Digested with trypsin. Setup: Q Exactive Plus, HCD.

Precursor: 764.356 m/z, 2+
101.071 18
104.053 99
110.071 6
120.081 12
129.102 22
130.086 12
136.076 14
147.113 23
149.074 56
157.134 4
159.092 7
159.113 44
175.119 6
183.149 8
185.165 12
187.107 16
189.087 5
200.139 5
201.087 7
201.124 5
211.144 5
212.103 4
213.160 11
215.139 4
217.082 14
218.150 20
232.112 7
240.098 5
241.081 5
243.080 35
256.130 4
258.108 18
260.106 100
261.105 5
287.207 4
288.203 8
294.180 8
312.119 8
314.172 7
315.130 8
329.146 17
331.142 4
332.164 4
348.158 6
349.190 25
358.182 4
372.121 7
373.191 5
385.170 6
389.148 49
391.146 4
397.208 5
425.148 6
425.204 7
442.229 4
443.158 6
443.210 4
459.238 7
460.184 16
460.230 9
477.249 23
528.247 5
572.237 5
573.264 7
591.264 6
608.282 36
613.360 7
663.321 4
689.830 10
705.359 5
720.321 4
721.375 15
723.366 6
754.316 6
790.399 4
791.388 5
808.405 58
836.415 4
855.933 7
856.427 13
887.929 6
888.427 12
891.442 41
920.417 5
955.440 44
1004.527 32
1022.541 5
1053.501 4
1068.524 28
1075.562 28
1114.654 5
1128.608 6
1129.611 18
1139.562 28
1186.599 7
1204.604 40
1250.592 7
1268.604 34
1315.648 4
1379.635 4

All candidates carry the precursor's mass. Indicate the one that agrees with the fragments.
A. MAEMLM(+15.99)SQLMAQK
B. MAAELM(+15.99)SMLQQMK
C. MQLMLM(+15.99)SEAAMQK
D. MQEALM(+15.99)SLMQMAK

Pick D, MQEALM(+15.99)SLMQMAK. Matched b and y ions stand at 3 for A, 2 for B, 5 for C and 15 for D.

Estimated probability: 99%
Peak identities:
m/z 147.113: y1+
m/z 218.150: y2+
m/z 349.190: y3+
m/z 477.249: y4+
m/z 721.375: y6+
m/z 808.405: y7+
m/z 955.440: y8+
m/z 1068.524: y9+
m/z 1139.562: y10+
m/z 1268.604: y11+
m/z 260.106: b2+
m/z 389.148: b3+
m/z 460.184: b4+
m/z 573.264: b5+
m/z 920.417: b8+
m/z 129.102: y1-H2O+
m/z 130.086: y1-NH3+
m/z 200.139: y2-H2O+
m/z 201.124: y2-NH3+
m/z 332.164: y3-NH3+
m/z 459.238: y4-H2O+
m/z 591.264: y5-NH3+
m/z 790.399: y7-H2O+
m/z 891.442: y8-CH4SO+
m/z 1004.527: y9-CH4SO+
m/z 1075.562: y10-CH4SO+
m/z 1204.604: y11-CH4SO+
m/z 1250.592: y11-H2O+
m/z 1379.635: y12-NH3+
m/z 689.830: y12-H2O++
m/z 243.080: b2-NH3+
m/z 372.121: b3-NH3+
m/z 443.158: b4-NH3+
m/z 856.427: b8-CH4SO+
m/z 232.112: a2+
m/z 201.087: EA internal
m/z 240.098: QE-H2O internal
m/z 258.108: QE internal
m/z 314.172: EAL internal
m/z 329.146: QEA internal
m/z 331.142: QMA internal
m/z 348.158: LM(+15.99)S internal
m/z 373.191: LMQ internal
m/z 391.146: MQM internal
m/z 442.229: QEAL internal
m/z 101.071: immonium Q
m/z 104.053: immonium M